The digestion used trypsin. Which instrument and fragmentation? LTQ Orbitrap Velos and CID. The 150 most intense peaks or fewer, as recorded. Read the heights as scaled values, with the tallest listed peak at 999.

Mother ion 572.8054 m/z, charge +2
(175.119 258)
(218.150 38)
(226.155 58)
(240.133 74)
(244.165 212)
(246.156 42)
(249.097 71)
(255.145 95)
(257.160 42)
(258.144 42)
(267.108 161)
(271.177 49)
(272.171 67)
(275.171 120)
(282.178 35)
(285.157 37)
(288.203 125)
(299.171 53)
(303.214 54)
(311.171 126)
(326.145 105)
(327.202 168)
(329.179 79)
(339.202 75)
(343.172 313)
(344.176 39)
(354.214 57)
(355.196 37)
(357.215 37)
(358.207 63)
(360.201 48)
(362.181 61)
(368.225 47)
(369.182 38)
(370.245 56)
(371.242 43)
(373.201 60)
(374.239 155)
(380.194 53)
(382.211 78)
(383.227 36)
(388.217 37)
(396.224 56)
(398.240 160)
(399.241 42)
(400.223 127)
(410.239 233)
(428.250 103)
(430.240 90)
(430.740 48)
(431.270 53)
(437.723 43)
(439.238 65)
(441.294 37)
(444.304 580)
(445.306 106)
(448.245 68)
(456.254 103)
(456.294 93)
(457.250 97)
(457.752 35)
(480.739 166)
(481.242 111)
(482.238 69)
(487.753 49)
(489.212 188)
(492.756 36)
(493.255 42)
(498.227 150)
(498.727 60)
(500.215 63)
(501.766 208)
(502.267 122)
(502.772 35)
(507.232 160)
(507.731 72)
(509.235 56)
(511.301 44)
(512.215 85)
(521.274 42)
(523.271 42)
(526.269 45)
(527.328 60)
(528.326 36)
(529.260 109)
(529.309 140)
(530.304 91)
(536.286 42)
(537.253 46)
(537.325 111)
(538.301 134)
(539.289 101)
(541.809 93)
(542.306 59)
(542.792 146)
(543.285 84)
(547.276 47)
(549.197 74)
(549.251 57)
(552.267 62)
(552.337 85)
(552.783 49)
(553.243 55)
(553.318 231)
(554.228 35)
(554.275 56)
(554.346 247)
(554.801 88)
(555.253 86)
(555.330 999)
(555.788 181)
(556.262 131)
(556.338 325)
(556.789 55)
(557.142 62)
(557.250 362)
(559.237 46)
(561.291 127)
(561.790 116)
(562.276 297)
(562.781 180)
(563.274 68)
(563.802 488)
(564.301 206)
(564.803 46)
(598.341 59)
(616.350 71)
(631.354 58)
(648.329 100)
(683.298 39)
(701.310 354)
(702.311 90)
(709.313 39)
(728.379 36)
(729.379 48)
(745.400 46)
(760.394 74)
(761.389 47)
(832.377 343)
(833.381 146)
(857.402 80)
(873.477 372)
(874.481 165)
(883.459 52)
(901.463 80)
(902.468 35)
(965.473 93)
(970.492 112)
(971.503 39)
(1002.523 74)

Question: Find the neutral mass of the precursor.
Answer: 1143.596 Da = 2 × (m/z − 1.00728).

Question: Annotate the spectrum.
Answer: 175.12: y1; 288.20: y2; 444.30: y3; 616.35: y5; 745.40: y6; 373.20: y6++; 437.72: y7++; 1002.52: y8; 501.77: y8++; 271.18: b3; 400.22: b4; 529.26: b5; 701.31: b7; 857.40: b8; 970.49: b9; 598.34: y5-H2O; 728.38: y6-NH3; 492.76: y8-H2O++; 493.26: y8-NH3++; 382.21: b4-H2O; 683.30: b7-H2O; 563.80: prec-H2O++; 311.17: internal AKE-H2O; 329.18: internal AKE; 445.31: y3 13C; 502.27: y8++ 13C; 502.77: y8++ 13C2; 564.30: prec-H2O++ 13C; 564.80: prec-H2O++ 13C2; 702.31: b7 13C; 971.50: b9 13C

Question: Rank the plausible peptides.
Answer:
* AAKEEGDRIR, firm, 99%

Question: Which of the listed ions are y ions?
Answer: y1, y2, y3, y5, y6, y7 and y8.

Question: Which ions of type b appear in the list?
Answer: b3, b4, b5, b7, b8 and b9.

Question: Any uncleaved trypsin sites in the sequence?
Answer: Yes, 2; the enzyme did not cut after K3 and R8.

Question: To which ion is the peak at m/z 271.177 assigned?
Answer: That peak, m/z 271.177, is b3: the first 3 residues (AAK), charge 1+.